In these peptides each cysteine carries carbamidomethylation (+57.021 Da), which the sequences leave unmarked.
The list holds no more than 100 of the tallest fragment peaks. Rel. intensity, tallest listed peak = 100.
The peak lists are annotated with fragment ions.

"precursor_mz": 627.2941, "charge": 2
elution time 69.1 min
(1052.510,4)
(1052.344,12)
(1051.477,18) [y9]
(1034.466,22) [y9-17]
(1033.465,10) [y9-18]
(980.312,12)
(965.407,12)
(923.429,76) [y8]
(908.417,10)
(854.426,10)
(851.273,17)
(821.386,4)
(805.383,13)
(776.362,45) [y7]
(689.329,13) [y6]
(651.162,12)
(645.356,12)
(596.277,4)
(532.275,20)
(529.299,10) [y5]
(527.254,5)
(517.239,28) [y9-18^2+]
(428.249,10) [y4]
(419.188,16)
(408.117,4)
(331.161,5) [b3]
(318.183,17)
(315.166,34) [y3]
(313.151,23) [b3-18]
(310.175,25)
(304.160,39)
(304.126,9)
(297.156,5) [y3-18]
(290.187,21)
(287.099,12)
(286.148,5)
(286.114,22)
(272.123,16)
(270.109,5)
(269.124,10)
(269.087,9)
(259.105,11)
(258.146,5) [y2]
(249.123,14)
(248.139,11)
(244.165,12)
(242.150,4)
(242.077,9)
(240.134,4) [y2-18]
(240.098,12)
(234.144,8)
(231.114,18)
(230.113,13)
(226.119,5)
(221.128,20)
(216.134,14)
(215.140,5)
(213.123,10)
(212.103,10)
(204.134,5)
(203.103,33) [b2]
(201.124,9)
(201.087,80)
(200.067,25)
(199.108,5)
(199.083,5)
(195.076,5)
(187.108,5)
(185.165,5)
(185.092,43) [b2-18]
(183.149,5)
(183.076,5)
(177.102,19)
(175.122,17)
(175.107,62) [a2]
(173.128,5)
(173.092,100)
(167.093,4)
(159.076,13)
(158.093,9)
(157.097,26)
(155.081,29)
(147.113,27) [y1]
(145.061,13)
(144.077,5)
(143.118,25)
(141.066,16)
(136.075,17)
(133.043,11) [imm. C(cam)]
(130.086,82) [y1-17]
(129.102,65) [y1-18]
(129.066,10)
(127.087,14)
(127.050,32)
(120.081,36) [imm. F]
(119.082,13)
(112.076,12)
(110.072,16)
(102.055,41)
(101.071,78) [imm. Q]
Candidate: TTQFSCTLGE(-h2o)K
Reliability: good, 90%
PTMs: dehydration on E10 | Calculated monoisotopic mass: 1252.5758 Da | Bonds covered: 9 of 10 | Species: Homo sapiens | Observed mass: 1252.574 Da | Order not fixed by the main ion series: none

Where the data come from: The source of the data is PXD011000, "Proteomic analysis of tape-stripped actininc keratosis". Biological source: Homo sapiens. The sample: material: skin stratum corneum (tape strip); clinical group: actinic keratosis lesion. Protease: trypsin. Instrument used: Q Exactive. Fragmentation used: HCD.